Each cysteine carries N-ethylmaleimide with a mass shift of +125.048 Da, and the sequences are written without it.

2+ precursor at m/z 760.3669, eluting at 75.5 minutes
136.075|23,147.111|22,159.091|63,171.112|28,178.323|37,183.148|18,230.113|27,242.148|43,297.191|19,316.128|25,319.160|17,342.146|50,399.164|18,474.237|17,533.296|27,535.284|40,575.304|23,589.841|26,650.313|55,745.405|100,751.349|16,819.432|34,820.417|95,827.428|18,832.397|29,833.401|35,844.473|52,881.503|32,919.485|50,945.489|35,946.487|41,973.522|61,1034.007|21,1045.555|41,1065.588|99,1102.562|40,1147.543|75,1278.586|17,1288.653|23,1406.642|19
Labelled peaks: 147.111 y1 +K, 535.284 y5, 650.313 y6 +N[Deamidated], 820.417 y8 +GL, 919.485 y9 +V, 1147.543 y10 +C, 1278.586 y11 +M, 1406.642 y13 +GA, 171.112 b2 +LG, 242.148 b3 +A, 751.349 precursor-18^2+
Top hit: LGAMCVGLN[Deamidated]GPSFK
ID confidence: secure
PTMs: deamidation on N9
Calculated mass: 1518.7211 Da
Matched intensity: 30%
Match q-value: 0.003
Observed mass: 1518.719 Da
Stretches of unproven order: G7-L8, G10-F13

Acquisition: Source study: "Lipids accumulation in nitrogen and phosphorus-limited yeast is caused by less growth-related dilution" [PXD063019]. Species listed for the study: Yarrowia lipolytica and Rhodotorula toruloides. Experimental condition: strain: IFO0880; material: cells; method: label-free data-dependent acquisition, Orbitrap Fusion Lumos. For digestion, trypsin was used. Which fragmentation method? HCD.